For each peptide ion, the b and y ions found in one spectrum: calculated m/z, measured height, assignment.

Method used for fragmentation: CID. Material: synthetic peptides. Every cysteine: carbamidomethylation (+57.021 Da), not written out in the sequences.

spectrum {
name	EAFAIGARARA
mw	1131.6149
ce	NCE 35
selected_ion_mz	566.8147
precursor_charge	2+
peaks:
Mz 201.087 Int 9 b(2), Mz 246.156 Int 3 y(2), Mz 272.669 Int 2 y(5)^2, Mz 301.180 Int 4 y(6)^2, Mz 317.193 Int 8 y(3), Mz 348.155 Int 16 b(3)
Mz 357.722 Int 8 y(7)^2, Mz 393.241 Int 8 y(8)^2, Mz 408.722 Int 1 b(8)^2, Mz 419.193 Int 21 b(4), Mz 444.240 Int 10 b(9)^2, Mz 466.775 Int 54 y(9)^2
Mz 473.294 Int 4 y(4), Mz 502.293 Int 100 y(10)^2, Mz 522.291 Int 82 b(10)^2, Mz 544.331 Int 12 y(5), Mz 589.298 Int 2 b(6), Mz 601.353 Int 13 y(6)
Mz 660.335 Int 3 b(7), Mz 714.437 Int 10 y(7), Mz 785.474 Int 7 y(8), Mz 816.436 Int 10 b(8), Mz 887.473 Int 7 b(9), Mz 932.542 Int 2 y(9)
}

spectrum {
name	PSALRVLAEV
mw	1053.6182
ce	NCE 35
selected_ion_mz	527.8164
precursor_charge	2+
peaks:
Mz 185.092 Int 4 b(2), Mz 247.129 Int 3 y(2), Mz 256.129 Int 3 b(3), Mz 312.695 Int 4 b(6)^2, Mz 318.166 Int 8 y(3), Mz 369.213 Int 9 b(4)
Mz 404.756 Int 11 b(8)^2, Mz 431.250 Int 2 y(4), Mz 469.277 Int 100 b(9)^2, Mz 624.383 Int 8 b(6), Mz 686.420 Int 6 y(6), Mz 737.467 Int 36 b(7)
Mz 799.504 Int 4 y(7), Mz 808.504 Int 29 b(8), Mz 870.541 Int 11 y(8), Mz 937.547 Int 13 b(9), Mz 957.573 Int 7 y(9)
}

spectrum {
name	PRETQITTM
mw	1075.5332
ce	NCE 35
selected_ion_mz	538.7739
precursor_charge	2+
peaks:
Mz 242.629 Int 2 b(4)^2, Mz 251.106 Int 57 y(2), Mz 254.161 Int 7 b(2), Mz 306.659 Int 7 b(5)^2, Mz 352.154 Int 24 y(3), Mz 363.201 Int 12 b(6)^2
Mz 383.204 Int 5 b(3), Mz 413.725 Int 24 b(7)^2, Mz 464.248 Int 57 b(8)^2, Mz 465.238 Int 29 y(4), Mz 484.251 Int 21 b(4), Mz 490.247 Int 2 y(8)^2
Mz 593.296 Int 5 y(5), Mz 612.310 Int 33 b(5), Mz 725.394 Int 100 b(6), Mz 823.387 Int 7 y(7), Mz 826.442 Int 74 b(7), Mz 927.489 Int 19 b(8)
}

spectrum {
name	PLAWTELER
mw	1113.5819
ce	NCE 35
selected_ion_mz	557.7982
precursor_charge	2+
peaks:
Mz 175.119 Int 2 y(1), Mz 211.144 Int 19 b(2), Mz 282.181 Int 18 b(3), Mz 304.162 Int 2 y(2), Mz 417.246 Int 7 y(3), Mz 468.261 Int 12 b(4)
Mz 509.272 Int 1 y(8)^2, Mz 546.288 Int 7 y(4), Mz 569.308 Int 2 b(5), Mz 647.336 Int 42 y(5), Mz 698.351 Int 3 b(6), Mz 811.435 Int 1 b(7)
Mz 833.415 Int 40 y(6), Mz 904.452 Int 100 y(7), Mz 940.477 Int 3 b(8), Mz 1017.536 Int 10 y(8)
}

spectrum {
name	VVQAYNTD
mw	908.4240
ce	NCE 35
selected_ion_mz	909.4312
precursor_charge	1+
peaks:
Mz 327.203 Int 7 b(3), Mz 349.135 Int 2 y(3), Mz 398.240 Int 20 b(4), Mz 512.199 Int 3 y(4), Mz 561.303 Int 68 b(5), Mz 583.236 Int 15 y(5)
Mz 675.346 Int 76 b(6), Mz 711.294 Int 46 y(6), Mz 776.394 Int 100 b(7)
}

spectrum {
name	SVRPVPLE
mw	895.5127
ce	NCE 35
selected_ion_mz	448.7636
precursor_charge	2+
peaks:
Mz 148.060 Int 20 y(1), Mz 187.108 Int 2 b(2), Mz 261.145 Int 3 y(2), Mz 318.695 Int 18 b(6)^2, Mz 343.209 Int 18 b(3), Mz 358.197 Int 90 y(3)
Mz 375.237 Int 25 b(7)^2, Mz 405.248 Int 1 y(7)^2, Mz 440.262 Int 12 b(4), Mz 539.330 Int 100 b(5), Mz 554.318 Int 16 y(5), Mz 636.383 Int 2 b(6)
Mz 710.420 Int 8 y(6), Mz 749.467 Int 68 b(7)
}

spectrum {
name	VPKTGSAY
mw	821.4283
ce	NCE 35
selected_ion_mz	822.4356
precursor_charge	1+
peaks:
Mz 325.223 Int 16 b(3), Mz 340.150 Int 1 y(3), Mz 426.271 Int 11 b(4), Mz 483.293 Int 8 b(5), Mz 498.219 Int 7 y(5), Mz 570.325 Int 18 b(6)
Mz 626.314 Int 91 y(6), Mz 641.362 Int 100 b(7), Mz 723.367 Int 40 y(7)
}

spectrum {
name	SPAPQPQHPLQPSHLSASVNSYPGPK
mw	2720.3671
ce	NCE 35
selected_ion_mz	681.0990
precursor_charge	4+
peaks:
Mz 256.129 Int 9 b(3), Mz 324.671 Int 1 y(6)^2, Mz 398.240 Int 6 y(4), Mz 422.209 Int 3 b(8)^2, Mz 431.227 Int 1 y(8)^2, Mz 481.241 Int 3 b(5)
Mz 501.588 Int 11 b(14)^3, Mz 510.261 Int 1 y(10)^2, Mz 527.277 Int 2 b(10)^2, Mz 539.283 Int 10 b(15)^3, Mz 553.777 Int 6 y(11)^2, Mz 556.950 Int 1 y(16)^3
Mz 561.303 Int 4 y(5), Mz 568.294 Int 12 b(16)^3, Mz 591.307 Int 2 b(11)^2, Mz 591.973 Int 10 b(17)^3, Mz 610.320 Int 3 y(12)^2, Mz 620.983 Int 12 b(18)^3
Mz 626.995 Int 15 y(18)^3, Mz 648.335 Int 28 y(6), Mz 654.006 Int 4 b(19)^3, Mz 672.681 Int 6 y(19)^3, Mz 692.020 Int 3 b(20)^3, Mz 706.352 Int 2 b(7)
Mz 715.368 Int 4 y(20)^3, Mz 721.031 Int 6 b(21)^3, Mz 747.719 Int 25 y(21)^3, Mz 751.879 Int 13 b(14)^2, Mz 762.378 Int 24 y(7), Mz 770.891 Int 5 y(15)^2
Mz 775.385 Int 2 b(22)^3, Mz 790.405 Int 2 y(22)^3, Mz 808.421 Int 2 b(15)^2, Mz 822.756 Int 100 y(23)^3, Mz 826.744 Int 6 b(24)^3, Mz 834.921 Int 3 y(16)^2
Mz 843.411 Int 8 b(8), Mz 846.435 Int 53 y(24)^3, Mz 861.446 Int 7 y(8), Mz 878.786 Int 2 y(25)^3, Mz 887.455 Int 2 b(17)^2, Mz 891.463 Int 2 y(17)^2
Mz 930.971 Int 2 b(18)^2, Mz 940.464 Int 12 b(9), Mz 948.479 Int 9 y(9), Mz 980.505 Int 2 b(19)^2, Mz 1008.518 Int 1 y(19)^2, Mz 1019.516 Int 8 y(10)
Mz 1037.527 Int 4 b(20)^2, Mz 1106.548 Int 11 y(11), Mz 1121.074 Int 12 y(21)^2, Mz 1219.632 Int 1 y(12)
}

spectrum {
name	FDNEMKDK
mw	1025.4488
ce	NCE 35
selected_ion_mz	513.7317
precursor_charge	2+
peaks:
Mz 147.113 Int 5 y(1), Mz 262.140 Int 17 y(2), Mz 263.103 Int 39 b(2), Mz 377.146 Int 7 b(3), Mz 382.684 Int 100 y(6)^2, Mz 390.235 Int 12 y(3)
Mz 440.197 Int 27 y(7)^2, Mz 440.679 Int 15 b(7)^2, Mz 521.275 Int 24 y(4), Mz 637.229 Int 12 b(5), Mz 650.318 Int 17 y(5), Mz 764.361 Int 88 y(6)
Mz 765.324 Int 34 b(6), Mz 879.388 Int 29 y(7), Mz 880.351 Int 49 b(7)
}